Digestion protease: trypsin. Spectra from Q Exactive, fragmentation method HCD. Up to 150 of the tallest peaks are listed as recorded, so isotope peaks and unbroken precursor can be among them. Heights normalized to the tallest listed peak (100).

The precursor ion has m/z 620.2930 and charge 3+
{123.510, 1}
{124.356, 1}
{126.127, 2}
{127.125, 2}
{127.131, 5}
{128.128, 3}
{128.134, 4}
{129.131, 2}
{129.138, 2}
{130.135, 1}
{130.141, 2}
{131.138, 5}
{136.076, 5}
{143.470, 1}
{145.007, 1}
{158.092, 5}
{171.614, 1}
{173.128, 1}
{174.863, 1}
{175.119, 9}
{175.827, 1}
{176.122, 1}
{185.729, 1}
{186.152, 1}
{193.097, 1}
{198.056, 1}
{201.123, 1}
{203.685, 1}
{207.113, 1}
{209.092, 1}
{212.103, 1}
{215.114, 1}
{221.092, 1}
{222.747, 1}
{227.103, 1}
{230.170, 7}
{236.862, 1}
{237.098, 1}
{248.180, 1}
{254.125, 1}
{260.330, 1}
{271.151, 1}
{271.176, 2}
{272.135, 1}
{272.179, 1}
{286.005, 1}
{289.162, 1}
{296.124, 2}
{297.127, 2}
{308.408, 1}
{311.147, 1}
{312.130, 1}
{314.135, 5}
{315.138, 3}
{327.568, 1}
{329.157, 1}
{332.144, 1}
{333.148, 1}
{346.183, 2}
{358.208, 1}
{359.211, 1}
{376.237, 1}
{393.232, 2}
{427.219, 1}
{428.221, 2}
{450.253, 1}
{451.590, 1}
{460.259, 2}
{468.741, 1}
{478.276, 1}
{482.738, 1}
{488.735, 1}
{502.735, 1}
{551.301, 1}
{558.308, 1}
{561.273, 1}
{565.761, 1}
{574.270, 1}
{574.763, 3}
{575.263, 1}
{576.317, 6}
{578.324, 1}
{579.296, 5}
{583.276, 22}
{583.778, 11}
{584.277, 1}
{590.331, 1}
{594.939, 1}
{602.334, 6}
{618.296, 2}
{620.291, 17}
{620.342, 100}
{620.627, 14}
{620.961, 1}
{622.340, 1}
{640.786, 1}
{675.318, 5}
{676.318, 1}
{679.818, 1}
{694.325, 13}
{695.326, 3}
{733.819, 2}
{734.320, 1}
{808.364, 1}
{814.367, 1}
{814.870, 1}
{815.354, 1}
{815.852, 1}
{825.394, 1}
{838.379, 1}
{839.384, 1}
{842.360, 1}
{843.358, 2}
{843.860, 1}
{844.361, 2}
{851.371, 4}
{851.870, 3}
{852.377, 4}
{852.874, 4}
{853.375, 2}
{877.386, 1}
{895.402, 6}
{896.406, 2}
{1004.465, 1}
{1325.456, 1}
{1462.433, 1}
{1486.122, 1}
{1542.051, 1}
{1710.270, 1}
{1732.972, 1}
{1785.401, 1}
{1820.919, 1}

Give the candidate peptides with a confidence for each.
1) [+229.1629]-YGEDNRGYGGSQGGGR [near certain, 99%]

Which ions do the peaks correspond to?
ion	m/z
y1	175.119
y3	289.162
y4	346.183
y6	561.273
y7	618.296
y8	675.318
y9	838.379
y10	895.402
y12 2+	583.276
y13 2+	640.786
y15 2+	733.819
b1	393.232
b2	450.253
b3	579.296
b4	694.325
b5	808.364
b6 2+	482.738
b14 2+	814.367
y1-NH3	158.092
y2-NH3	215.114
y3-H2O	271.151
y3-NH3	272.135
y4-NH3	329.157
y10-H2O	877.386
y12-H2O 2+	574.270
y12-NH3 2+	574.763
b7-NH3	1004.465
b7-NH3 2+	502.735
a3	551.301
parent 3+	620.291
int. GY-CO	193.097
int. GY	221.092
Imm-Y	136.076
whole tag	230.170
reporter ion	126.127
reporter ion	127.125
reporter ion	127.131
reporter ion	128.128
reporter ion	128.134
reporter ion	129.131
reporter ion	129.138
reporter ion	130.135
reporter ion	130.141
reporter ion	131.138
y1 13C	176.122
y12-NH3 2+ 13C	575.263
y12 2+ 13C	583.778
y12 2+ 13C2	584.277
parent 3+ 13C	620.627
parent 3+ 13C2	620.961
y8 13C	676.318
b4 13C	695.326
y15 2+ 13C	734.320
b14 2+ 13C	814.870
y9 13C	839.384
y10 13C	896.406

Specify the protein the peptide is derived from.
TATA-binding protein-associated factor 2N (TAF15, Q92804), residues 170 to 185.

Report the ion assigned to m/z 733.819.
m/z 733.819 is identified as y15 2+, representing the last 15 residues (GEDNRGYGGSQGGGR), charge 2+.

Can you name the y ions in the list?
y1, y3, y4, y6, y7, y8, y9, y10, y12, y13 and y15.

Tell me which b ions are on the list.
b1, b2, b3, b4, b5, b6 and b14.